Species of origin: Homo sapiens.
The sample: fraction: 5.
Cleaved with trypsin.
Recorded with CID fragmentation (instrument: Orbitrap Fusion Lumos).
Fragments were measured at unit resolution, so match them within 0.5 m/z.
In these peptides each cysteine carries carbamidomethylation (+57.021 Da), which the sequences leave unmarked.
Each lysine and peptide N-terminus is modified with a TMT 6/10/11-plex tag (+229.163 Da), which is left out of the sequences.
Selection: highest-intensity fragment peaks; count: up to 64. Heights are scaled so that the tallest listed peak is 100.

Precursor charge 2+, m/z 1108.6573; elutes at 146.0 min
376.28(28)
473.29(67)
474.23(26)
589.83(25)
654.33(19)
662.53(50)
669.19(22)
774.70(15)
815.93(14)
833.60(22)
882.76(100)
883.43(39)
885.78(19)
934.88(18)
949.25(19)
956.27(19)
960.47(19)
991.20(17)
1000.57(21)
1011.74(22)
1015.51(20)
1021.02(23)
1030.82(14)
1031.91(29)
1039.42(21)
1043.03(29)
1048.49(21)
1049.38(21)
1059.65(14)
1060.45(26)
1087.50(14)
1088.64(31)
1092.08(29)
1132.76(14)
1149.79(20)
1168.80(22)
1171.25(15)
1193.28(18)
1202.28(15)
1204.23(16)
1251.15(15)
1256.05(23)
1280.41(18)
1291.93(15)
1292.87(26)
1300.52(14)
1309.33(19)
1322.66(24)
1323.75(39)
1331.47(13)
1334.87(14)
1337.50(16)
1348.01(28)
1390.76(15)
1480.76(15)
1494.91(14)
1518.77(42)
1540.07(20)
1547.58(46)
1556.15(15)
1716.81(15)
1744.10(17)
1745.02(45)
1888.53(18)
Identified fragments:
376.28 y1
1168.80 y8
949.25 b7
1048.49 b8
473.29 y2 or b3
1744.10 y13 or b14
Suggested sequence: VGSFSQNVELLNLLPK (very likely, 90%)
Elemental formula: C96[13C]8H172N22[15N]2O28; Theoretical neutral mass: 2215.2982 Da; Intensity explained: 11%; Bond coverage: 3 of 15; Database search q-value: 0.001; From protein: Caspase-2 (CASP2, P42575); Taxon: Homo sapiens; Observed mass: 2215.300 Da; Residues whose order the peaks leave open: V1-N7, E9-P15